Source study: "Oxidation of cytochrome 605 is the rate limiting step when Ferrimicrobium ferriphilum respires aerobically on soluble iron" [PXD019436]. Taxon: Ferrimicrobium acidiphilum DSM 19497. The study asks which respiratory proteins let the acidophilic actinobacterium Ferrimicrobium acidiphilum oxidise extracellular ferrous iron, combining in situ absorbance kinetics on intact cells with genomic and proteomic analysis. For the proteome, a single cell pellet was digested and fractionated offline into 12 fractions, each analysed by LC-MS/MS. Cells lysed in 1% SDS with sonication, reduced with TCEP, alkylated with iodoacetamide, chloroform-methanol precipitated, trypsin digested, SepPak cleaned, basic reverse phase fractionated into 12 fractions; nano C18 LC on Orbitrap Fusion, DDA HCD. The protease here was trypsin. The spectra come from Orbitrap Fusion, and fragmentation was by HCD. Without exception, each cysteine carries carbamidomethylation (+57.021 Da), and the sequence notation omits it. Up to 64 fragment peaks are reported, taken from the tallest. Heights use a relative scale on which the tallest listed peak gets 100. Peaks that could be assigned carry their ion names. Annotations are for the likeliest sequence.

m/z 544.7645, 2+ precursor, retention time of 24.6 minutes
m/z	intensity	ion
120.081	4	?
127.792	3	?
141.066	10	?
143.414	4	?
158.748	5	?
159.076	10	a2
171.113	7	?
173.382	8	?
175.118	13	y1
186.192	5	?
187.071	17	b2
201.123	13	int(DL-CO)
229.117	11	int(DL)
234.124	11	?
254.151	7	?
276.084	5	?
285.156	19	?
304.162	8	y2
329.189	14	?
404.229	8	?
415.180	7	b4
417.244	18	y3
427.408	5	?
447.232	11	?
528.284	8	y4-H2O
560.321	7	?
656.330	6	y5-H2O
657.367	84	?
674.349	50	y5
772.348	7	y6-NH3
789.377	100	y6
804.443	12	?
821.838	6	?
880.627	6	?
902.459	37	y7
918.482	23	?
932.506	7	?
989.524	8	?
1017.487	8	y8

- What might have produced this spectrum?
  #1 ADLN(+0.98)QELER, 99%

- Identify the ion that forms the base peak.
  m/z 789.377, ion y6, the last 6 residues (NQELER), charge 1+.

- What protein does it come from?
  Uncharacterized protein (FEAC_09580, A0A0D8FVX7), residues 67 to 75.